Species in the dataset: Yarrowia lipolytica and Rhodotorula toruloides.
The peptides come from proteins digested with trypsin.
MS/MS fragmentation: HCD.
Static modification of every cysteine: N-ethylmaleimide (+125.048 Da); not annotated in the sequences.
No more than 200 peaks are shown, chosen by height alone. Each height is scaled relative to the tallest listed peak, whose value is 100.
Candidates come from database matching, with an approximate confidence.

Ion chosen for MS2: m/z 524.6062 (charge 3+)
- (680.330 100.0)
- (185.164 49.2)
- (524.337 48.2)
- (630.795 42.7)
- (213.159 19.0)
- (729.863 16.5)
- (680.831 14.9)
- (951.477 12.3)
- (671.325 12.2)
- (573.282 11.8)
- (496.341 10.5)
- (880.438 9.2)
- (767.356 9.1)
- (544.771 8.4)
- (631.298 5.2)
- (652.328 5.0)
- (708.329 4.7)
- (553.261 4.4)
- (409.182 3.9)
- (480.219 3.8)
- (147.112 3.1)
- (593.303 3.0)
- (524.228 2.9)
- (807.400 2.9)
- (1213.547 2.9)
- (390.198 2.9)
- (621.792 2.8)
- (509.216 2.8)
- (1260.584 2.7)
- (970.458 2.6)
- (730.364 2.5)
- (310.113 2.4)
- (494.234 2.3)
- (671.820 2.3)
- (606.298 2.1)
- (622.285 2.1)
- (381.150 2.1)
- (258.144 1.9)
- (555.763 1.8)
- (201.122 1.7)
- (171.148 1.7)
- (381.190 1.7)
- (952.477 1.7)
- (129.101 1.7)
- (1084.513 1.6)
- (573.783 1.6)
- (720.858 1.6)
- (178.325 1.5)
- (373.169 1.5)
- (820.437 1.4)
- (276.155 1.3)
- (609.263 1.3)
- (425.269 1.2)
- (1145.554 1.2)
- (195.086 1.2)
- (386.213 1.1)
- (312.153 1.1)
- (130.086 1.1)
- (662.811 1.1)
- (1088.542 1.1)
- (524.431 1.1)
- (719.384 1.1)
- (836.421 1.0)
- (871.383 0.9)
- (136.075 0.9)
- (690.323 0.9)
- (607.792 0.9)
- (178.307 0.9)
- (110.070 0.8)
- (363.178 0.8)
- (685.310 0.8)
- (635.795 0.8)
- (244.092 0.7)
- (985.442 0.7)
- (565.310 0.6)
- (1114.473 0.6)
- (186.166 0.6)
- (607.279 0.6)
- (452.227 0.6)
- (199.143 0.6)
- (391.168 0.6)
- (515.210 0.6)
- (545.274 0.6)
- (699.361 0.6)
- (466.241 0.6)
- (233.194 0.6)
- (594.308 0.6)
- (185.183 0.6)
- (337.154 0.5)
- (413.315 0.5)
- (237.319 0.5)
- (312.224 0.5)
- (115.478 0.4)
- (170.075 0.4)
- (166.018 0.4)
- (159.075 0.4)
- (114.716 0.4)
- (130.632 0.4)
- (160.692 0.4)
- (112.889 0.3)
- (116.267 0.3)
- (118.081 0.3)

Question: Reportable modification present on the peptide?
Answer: No modification to report.

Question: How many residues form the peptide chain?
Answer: 14 residues.

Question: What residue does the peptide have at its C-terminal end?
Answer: Residue: lysine (K).

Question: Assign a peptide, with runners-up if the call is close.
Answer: LVVDGHAIDVYNEK - 0.99

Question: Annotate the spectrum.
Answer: 110.070 is immonium H, 129.101 is y(1)-H2O, 130.086 is y(1)-NH3, 136.075 is immonium Y, 147.112 is y(1), 171.148 is internal-VV-CO, 185.164 is a(2), 186.166 is a(2) iso1, 195.086 is internal-GH, 199.143 is internal-VV, 213.159 is b(2), 244.092 is internal-NE, 258.144 is y(2)-H2O, 276.155 is y(2), 310.113 is internal-DGH, 312.224 is b(3), 373.169 is y(3)-NH3, 381.150 is internal-DGHA, 390.198 is y(3), 409.182 is internal-VDGH, 544.771 is y(9)(2+), 545.274 is y(9)(2+) iso1, 553.261 is y(4), 573.282 is y(10)(2+), 573.783 is y(10)(2+) iso1, 621.792 is y(11)-H2O(2+), 622.285 is y(11)-NH3(2+), 630.795 is y(11)(2+), 631.298 is y(11)(2+) iso1, 652.328 is y(5), 671.325 is y(12)-H2O(2+), 680.330 is y(12)(2+), 680.831 is y(12)(2+) iso1, 720.858 is y(13)-H2O(2+), 729.863 is y(13)(2+), 730.364 is y(13)(2+) iso1, 767.356 is y(6), 880.438 is y(7), 951.477 is y(8), 952.477 is y(8) iso1, 1088.542 is y(9), 1145.554 is y(10), 1260.584 is y(11)

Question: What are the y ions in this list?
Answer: y1, y2, y3, y4, y5, y6, y7, y8, y9, y10, y11, y12 and y13.